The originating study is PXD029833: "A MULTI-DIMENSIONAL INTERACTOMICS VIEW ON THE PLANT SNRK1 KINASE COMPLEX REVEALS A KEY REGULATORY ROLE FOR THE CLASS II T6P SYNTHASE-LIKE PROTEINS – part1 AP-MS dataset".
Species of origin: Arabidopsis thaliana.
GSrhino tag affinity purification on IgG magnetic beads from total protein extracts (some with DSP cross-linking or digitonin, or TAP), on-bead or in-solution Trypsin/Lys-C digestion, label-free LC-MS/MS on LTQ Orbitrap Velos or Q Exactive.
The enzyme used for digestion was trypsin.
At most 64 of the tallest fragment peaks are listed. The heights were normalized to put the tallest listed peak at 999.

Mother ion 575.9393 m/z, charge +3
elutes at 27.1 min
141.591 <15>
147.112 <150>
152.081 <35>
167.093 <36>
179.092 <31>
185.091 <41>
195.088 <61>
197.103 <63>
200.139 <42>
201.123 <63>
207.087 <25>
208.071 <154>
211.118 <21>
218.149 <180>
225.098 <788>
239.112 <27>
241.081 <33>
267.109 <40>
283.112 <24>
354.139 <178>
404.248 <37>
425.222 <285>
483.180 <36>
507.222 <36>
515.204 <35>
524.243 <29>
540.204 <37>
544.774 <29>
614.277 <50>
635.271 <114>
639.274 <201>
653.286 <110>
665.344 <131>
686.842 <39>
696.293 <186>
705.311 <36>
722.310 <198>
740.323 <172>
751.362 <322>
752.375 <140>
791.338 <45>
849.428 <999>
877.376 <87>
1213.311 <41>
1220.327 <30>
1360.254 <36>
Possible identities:
1. SHEEGVTHPSSSSSVAK (very high, 99%)
PTMs: none
Calculated monoisotopic mass: 1724.7966 Da
Bond coverage: 12 of 16
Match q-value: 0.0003
Measured neutral mass: 1724.796 Da
Stretches of unproven order: S1-H2, S14-V15
Peaks accounted for: [(147.112, "y1"), (218.149, "y2"), (404.248, "y4"), (665.344, "y7"), (752.375, "y8"), (849.428, "y9"), (425.222, "y9++"), (686.842, "y14++"), (751.362, "y15++"), (225.098, "b2"), (354.139, "b3"), (483.180, "b4"), (540.204, "b5"), (639.274, "b6"), (740.323, "b7"), (877.376, "b8"), (200.139, "y2-H2O"), (201.123, "y2-NH3"), (207.087, "b2-H2O"), (722.310, "b7-H2O"), (696.293, "b14-H2O++"), (197.103, "a2"), (185.091, "internal PS"), (211.118, "internal TH-CO"), (239.112, "internal TH"), (267.109, "internal HE")]